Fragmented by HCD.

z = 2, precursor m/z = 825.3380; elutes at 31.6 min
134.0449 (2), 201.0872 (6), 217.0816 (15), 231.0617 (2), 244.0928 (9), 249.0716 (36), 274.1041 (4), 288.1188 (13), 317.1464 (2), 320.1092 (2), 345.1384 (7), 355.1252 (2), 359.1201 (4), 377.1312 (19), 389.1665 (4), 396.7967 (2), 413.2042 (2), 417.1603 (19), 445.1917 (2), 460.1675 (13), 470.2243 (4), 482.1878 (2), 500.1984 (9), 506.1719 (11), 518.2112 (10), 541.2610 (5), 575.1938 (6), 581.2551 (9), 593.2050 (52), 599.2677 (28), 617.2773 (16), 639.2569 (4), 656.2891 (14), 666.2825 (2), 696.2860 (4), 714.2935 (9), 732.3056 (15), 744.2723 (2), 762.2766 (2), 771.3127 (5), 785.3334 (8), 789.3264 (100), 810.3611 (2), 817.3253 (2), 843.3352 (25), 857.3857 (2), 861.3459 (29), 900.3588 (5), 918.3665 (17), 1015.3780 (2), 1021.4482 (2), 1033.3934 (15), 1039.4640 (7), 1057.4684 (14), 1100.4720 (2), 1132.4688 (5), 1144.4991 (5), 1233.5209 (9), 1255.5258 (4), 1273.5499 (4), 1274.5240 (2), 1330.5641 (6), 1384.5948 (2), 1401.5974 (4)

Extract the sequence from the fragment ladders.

For the precursor at m/z 825.3380 in charge state 2+, the neutral mass is 1648.661 Da.

y series from the C-terminal end, starting value H2O + H+ (19.018):
y1 134.0449: +115.0271 = D
y2 249.0716: +115.0267 = D
y3 320.1092: +71.0376 = A
y4 377.1312: +57.0220 = G
y5 506.1719: +129.0407 = E
y6 593.2050: +87.0331 = S
y8 789.3264: +196.1214 = perhaps P + V (order unknown)
y9 918.3665: +129.0401 = E
y10 1033.3934: +115.0269 = D
y11 1132.4688: +99.0754 = V
y12 1233.5209: +101.0521 = T
How far from the last y ion to MH+? 416.15 = unidentified residues

Stepping through the b ions from the N-terminus, beginning from a proton (1.007):
b2 217.0816: +216.0743 = perhaps D + T, or E + S (order unknown)
b3 288.1188: +71.0372 = A
b4 417.1603: +129.0415 = E
b5 518.2112: +101.0509 = T
b6 617.2773: +99.0661 = V
b7 732.3056: +115.0283 = D
b8 861.3459: +129.0403 = E
b10 1057.4684: +196.1225 = perhaps P + V (order unknown)
b11 1144.4991: +87.0307 = S
b12 1273.5499: +129.0508 = E
b13 1330.5641: +57.0142 = G
b14 1401.5974: +71.0333 = A
Whole peptide (MH+, less water) minus the last b ion: 230.06 = a gap consistent with D + D

Result: {216.0743}AETVDE{196.1225}SEGADD, incomplete where a mass is shown.

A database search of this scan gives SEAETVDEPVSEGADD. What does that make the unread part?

Gap 216.0743 -> SE (216.075)
Gap 196.1225 -> PV (196.121)
The whole peptide comes to 1648.659 Da, against 1648.661 measured.

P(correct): 99%
Explained peaks:
134.0449 y1
201.0872 int(EA)
217.0816 b2
231.0617 y2-H2O
244.0928 int(GAD)
249.0716 y2
274.1041 int(SEG)
288.1188 b3
320.1092 y3
345.1384 int(SEGA)
359.1201 y4-H2O
377.1312 y4
389.1665 a4
413.2042 int(EPVS)
417.1603 b4
445.1917 int(ETVD)
470.2243 int(PVSEG)
500.1984 b5-H2O
506.1719 y5
518.2112 b5
541.2610 int(PVSEGA)
575.1938 y6-H2O
593.2050 y6
599.2677 b6-H2O
617.2773 b6
714.2935 b7-H2O
732.3056 b7
771.3127 y8-H2O
789.3264 y8
843.3352 b8-H2O
861.3459 b8
900.3588 y9-H2O
918.3665 y9
1015.3780 y10-H2O
1033.3934 y10
1039.4640 b10-H2O
1057.4684 b10
1132.4688 y11
1144.4991 b11
1233.5209 y12
1255.5258 b12-H2O
1273.5499 b12
1330.5641 b13
1401.5974 b14